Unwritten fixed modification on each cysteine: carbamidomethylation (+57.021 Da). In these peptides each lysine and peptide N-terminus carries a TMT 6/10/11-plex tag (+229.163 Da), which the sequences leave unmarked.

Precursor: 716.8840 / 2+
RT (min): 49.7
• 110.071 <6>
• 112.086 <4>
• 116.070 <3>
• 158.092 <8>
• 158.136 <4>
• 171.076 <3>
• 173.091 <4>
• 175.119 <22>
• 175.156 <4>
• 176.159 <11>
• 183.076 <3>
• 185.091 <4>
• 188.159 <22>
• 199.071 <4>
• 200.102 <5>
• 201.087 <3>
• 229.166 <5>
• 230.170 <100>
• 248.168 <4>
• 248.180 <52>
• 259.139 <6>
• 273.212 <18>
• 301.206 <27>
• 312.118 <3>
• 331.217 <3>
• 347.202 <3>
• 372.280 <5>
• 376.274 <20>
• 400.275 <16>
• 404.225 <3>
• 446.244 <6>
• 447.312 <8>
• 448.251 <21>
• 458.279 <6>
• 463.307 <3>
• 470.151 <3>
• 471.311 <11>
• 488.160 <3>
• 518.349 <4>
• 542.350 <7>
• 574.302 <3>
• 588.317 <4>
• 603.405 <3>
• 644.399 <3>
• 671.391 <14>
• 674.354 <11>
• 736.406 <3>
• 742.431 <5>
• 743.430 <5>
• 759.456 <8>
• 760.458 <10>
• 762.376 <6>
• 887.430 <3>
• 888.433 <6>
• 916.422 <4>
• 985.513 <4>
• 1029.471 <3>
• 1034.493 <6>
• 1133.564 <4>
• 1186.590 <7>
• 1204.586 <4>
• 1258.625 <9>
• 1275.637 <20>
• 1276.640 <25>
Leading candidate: AVAAEAQDTATR
Chance of being right: 99%
PTMs: only the fixed ones
Chemical formula: C56[13C]4H102N17[15N]O22
Error: +1.0 ppm
Bonds covered: 9 of 11
Protein match: Laminin subunit alpha-5 (LAMA5, O15230)
Location: 2634-2645
Order not shown by the fragments: Q7-D8, A10-T11
Interpreted peaks:
- y1 +R, 175.119
- y3 +AT, 347.202
- y4 +T, 448.251
- y7 +AQD, 762.376
- b1 +A, 301.206
- b2 +V, 400.275
- b3 +A, 471.311
- b4 +A, 542.350
- b5 +E, 671.391
- b6 +A, 742.431
- b8 +QD, 985.513
- y1-NH3, 158.092
- y2-NH3, 259.139
- a1, 273.212
- a2, 372.280
- R-NH3 immonium, 112.086
- intact tag, 230.170

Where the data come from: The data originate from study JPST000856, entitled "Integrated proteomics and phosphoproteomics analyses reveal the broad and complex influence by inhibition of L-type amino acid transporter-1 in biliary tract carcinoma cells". organism=Homo sapiens. Sample details: strain: KKU-213; material: biliary tract cancer cells; extract: whole proteome. The peptides result from digestion with trypsin. Instrument used: Q Exactive.